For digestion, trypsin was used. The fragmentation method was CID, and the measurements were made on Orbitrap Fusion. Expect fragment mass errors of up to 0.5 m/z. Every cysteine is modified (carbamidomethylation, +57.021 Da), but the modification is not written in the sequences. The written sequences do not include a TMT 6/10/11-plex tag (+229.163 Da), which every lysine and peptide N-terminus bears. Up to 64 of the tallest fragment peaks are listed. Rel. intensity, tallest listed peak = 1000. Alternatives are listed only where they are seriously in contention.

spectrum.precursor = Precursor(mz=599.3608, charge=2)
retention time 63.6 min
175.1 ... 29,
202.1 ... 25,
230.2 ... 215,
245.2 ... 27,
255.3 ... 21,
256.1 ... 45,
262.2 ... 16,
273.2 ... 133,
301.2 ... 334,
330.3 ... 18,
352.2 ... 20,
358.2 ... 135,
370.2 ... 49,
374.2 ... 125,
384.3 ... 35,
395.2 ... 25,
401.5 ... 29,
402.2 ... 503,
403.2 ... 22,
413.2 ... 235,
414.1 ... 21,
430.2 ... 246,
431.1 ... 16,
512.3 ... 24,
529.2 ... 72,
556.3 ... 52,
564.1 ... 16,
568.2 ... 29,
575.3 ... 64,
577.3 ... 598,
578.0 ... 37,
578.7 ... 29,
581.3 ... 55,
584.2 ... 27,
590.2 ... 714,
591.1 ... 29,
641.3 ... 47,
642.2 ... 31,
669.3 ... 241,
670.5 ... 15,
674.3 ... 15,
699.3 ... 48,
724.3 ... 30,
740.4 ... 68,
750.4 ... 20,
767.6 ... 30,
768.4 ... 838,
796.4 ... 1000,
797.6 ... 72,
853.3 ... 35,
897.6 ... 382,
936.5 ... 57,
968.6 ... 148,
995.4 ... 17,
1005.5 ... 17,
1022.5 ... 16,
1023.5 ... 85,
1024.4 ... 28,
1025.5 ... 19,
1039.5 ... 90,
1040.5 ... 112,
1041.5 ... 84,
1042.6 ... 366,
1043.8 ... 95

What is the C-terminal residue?
R, that is, arginine.

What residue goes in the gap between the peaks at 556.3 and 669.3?
The spacing of 113.0 matches leucine or isoleucine (L/I), whose residue mass is 113.1.

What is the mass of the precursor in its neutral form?
With 1.00728 as the proton mass, (m/z − 1.00728) × 2 = 1196.707 Da.

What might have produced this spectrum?
ATPGLVPASR [near certain, 99%]

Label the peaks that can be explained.
796.4,y8
768.4,b6
590.2,precursor-H2O++
402.2,b2
897.6,y9
301.2,b1
430.2,y4
669.3,b5
413.2,y4-NH3
273.2,a1
374.2,a2
1023.5,b9
529.2,y5
936.5,b8
556.3,b4
699.3,y7
384.3,b2-H2O
175.1,y1
1024.4,b9 M+1
245.2,y2-NH3
512.3,y5-NH3
403.2,b2 M+1
414.1,y4-NH3 M+1
750.4,b6-H2O
431.1,y4 M+1
670.5,b5 M+1

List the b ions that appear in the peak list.
b1, b2, b4, b5, b6, b8 and b9.

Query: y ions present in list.
y1, y4, y5, y7, y8 and y9.